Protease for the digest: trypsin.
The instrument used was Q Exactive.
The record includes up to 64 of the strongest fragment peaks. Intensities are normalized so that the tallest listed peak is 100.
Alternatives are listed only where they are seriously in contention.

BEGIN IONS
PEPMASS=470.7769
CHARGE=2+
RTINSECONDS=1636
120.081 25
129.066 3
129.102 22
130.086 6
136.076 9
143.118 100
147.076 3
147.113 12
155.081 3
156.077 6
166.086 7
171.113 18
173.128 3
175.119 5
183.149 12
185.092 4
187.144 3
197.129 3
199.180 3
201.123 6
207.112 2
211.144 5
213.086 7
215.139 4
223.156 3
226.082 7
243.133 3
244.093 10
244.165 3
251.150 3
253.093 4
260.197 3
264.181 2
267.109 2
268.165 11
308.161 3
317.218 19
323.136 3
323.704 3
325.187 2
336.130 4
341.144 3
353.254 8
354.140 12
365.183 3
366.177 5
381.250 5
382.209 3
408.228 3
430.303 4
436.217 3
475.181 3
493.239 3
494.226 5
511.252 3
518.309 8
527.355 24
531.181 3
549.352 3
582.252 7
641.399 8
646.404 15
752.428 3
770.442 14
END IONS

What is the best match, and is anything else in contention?
GIENPIGIK
Posterior probability: 99%

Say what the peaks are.
* 129.102 = y1-H2O
* 130.086 = y1-NH3
* 143.118 = a2
* 147.113 = y1
* 171.113 = b2
* 183.149 = PI-CO internal
* 211.144 = PI internal
* 215.139 = IE-CO internal
* 226.082 = EN-H2O internal
* 243.133 = IE internal
* 244.093 = EN internal
* 260.197 = y2
* 264.181 = y5^2+
* 268.165 = PIG internal
* 317.218 = y3
* 323.136 = ENP-H2O internal
* 325.187 = NPI internal
* 341.144 = ENP internal
* 381.250 = PIGI internal
* 382.209 = NPIG internal
* 430.303 = y4
* 493.239 = b5-H2O
* 494.226 = b5-NH3
* 511.252 = b5
* 527.355 = y5
* 641.399 = y6
* 752.428 = y7-H2O
* 770.442 = y7

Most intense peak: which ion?
The ion at m/z 143.118 is a2, corresponding to the first 2 residues (GI), charge 1+, minus CO.

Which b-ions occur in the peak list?
b2 and b5.

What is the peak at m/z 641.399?
mz=641.399; ion=y6; description=the last 6 residues (NPIGIK), charge 1+